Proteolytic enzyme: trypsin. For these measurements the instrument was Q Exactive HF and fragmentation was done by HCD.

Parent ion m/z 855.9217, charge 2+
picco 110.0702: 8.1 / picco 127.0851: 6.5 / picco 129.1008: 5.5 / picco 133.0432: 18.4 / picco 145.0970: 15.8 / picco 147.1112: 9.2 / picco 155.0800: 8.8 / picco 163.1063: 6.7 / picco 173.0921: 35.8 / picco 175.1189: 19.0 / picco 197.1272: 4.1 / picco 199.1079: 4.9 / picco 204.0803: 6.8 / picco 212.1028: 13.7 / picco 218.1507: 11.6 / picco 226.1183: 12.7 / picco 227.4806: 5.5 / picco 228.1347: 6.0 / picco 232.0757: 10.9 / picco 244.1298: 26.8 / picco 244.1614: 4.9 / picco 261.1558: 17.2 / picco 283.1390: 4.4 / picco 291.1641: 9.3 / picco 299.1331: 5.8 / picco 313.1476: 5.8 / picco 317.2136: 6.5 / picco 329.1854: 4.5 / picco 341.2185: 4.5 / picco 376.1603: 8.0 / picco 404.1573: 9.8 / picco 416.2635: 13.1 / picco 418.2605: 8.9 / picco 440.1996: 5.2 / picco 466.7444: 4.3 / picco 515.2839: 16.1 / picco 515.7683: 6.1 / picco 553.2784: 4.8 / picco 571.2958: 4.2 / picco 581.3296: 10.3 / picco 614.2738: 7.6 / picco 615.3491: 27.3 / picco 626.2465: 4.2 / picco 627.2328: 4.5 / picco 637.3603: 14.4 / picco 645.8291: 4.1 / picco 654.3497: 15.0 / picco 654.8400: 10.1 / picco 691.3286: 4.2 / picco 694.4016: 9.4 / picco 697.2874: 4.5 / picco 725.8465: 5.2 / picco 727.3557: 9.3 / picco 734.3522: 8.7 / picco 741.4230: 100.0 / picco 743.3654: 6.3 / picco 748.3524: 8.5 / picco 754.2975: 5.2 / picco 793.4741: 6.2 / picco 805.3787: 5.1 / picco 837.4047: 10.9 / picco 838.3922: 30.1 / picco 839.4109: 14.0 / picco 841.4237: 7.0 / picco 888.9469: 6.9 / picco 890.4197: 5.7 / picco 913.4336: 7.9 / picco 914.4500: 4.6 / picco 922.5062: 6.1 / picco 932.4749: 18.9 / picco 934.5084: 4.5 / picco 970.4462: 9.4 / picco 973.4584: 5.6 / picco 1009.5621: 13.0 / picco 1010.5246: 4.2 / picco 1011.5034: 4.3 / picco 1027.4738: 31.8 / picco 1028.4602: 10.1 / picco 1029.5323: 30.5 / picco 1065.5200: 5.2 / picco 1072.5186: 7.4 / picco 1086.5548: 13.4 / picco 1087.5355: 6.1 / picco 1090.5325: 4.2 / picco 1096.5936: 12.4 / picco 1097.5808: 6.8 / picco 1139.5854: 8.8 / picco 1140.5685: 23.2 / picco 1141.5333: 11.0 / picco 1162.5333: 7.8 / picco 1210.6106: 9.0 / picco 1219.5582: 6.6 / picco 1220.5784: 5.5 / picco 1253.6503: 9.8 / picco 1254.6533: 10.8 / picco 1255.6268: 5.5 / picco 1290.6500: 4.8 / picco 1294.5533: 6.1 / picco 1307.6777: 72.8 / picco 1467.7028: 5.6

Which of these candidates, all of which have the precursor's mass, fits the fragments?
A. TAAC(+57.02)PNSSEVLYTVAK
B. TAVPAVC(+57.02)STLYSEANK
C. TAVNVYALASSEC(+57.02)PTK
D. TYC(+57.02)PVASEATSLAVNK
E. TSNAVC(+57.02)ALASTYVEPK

Choice A (TAAC(+57.02)PNSSEVLYTVAK). Matched ions (b and y): 18 for A, 3 for B, 3 for C, 2 for D and 3 for E.

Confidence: firm
Fragment annotation: y1-H2O 129.1008, Imm-C(cam) 133.0432, a2 145.0970, y1 147.1112, b2-H2O 155.0800, b2 173.0921, y2 218.1507, b3-H2O 226.1183, b3 244.1298, PNS internal 299.1331, y3 317.2136, a4 376.1603, b4 404.1573, y4 418.2605, y5 581.3296, PNSSEV internal 614.2738, y12-NH3²⁺ 645.8291, y12²⁺ 654.3497, y6 694.4016, y13-NH3²⁺ 725.8465, y13²⁺ 734.3522, y7 793.4741, y15²⁺ 805.3787, y8 922.5062, y9 1009.5621, y10 1096.5936, y11 1210.6106, y12-NH3 1290.6500, y12 1307.6777, y13 1467.7028